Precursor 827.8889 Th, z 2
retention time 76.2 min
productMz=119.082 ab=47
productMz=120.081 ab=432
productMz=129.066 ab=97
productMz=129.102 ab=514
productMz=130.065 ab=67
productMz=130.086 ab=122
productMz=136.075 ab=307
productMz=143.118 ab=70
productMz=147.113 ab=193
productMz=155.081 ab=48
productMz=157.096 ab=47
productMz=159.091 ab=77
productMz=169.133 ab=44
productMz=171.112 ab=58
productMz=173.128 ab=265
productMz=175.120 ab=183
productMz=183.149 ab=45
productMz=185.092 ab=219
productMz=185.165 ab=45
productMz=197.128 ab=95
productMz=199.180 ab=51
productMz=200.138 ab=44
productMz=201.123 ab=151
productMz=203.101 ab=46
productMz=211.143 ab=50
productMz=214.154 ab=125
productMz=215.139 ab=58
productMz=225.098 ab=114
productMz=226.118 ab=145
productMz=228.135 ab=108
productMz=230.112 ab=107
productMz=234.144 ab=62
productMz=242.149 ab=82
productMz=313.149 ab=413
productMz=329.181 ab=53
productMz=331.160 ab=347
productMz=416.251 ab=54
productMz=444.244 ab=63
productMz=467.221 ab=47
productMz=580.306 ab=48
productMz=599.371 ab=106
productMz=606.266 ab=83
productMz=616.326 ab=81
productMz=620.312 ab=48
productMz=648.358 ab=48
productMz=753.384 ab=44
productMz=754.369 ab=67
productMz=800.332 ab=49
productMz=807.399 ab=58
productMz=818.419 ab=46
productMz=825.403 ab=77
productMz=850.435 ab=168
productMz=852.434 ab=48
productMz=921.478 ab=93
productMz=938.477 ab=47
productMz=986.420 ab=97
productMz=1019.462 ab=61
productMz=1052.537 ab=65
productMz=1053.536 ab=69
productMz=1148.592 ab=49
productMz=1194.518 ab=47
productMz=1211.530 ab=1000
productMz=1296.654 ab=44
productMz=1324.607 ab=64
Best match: TTQIPQWCVEYMR
Certainty: very strong, 99%
Modifications: none
Error: -0.7 ppm
Explained intensity: 40%
Bonds covered: 6 of 12
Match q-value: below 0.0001
Source protein: ATP-dependent RNA helicase DHX15 (DHX15, O43143)
Residues: 167-179
Taxon: Homo sapiens
Measured neutral mass: 1653.763 Da
Order taken from the database: P5-Q6, C8-M12
What each peak is:
- 136.075: imm(Y)
- 159.091: imm(W)
- 175.120: y1
- 185.092: b2-H2O
- 203.101: b2
- 313.149: b3-H2O
- 331.160: b3
- 416.251: a4
- 444.244: b4
- 606.266: y9²⁺
- 800.332: y6
- 986.420: y7
- 1194.518: y9-NH3
- 1211.530: y9
- 1324.607: y10
Apparently also in the isolation window: HSLEISSALNMFNIAPHGPDISK, 3+, precursor 826.75. Ions: y1 147.113, b2 225.098, y2 234.144, b4 467.221, b5 580.306, y6 616.326, y7 753.384, b7 754.369, b8 825.403, y8 850.435, y9 921.478, b10 1052.537

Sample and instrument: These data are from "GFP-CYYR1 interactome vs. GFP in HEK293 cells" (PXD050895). The origin of the sample is Homo sapiens. Proteins were digested with trypsin. Instrument used: Q Exactive HF-X. Fragmentation used: HCD.